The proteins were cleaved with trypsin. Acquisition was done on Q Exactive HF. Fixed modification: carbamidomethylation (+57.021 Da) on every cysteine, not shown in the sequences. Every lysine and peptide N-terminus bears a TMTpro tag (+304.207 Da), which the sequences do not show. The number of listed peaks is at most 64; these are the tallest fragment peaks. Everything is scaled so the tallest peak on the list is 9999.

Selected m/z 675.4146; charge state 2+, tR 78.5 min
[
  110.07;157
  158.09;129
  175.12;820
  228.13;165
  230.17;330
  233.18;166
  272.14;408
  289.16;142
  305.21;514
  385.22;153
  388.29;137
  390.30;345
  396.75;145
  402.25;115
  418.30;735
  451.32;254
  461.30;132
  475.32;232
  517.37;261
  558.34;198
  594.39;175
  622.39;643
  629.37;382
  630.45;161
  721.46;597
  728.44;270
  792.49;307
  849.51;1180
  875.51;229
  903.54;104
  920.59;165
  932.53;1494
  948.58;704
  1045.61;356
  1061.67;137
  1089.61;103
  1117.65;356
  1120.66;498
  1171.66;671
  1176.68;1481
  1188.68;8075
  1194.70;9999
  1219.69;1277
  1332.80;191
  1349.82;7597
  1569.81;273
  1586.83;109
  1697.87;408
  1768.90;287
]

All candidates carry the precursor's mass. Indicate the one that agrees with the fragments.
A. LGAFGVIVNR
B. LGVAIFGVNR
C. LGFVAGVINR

Best fit: C

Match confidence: almost certain, 99%
Explained peaks: p at 1349.82, y9 at 932.53, b6 at 849.51, y1 at 175.12, b1 at 418.30, b7 at 948.58, b3 at 622.39, b4 at 721.46, whole tag at 305.21, y2-NH3 at 272.14, y6 at 629.37, a1 at 390.30, b5 at 792.49, y7 at 728.44, b2 at 475.32, y8 at 875.51, y5 at 558.34, a3 at 594.39, internal-VAG at 228.13, a7 at 920.59, y3-NH3 at 385.22, y2 at 289.16, b8 at 1061.67, y1-NH3 at 158.09, y3 at 402.25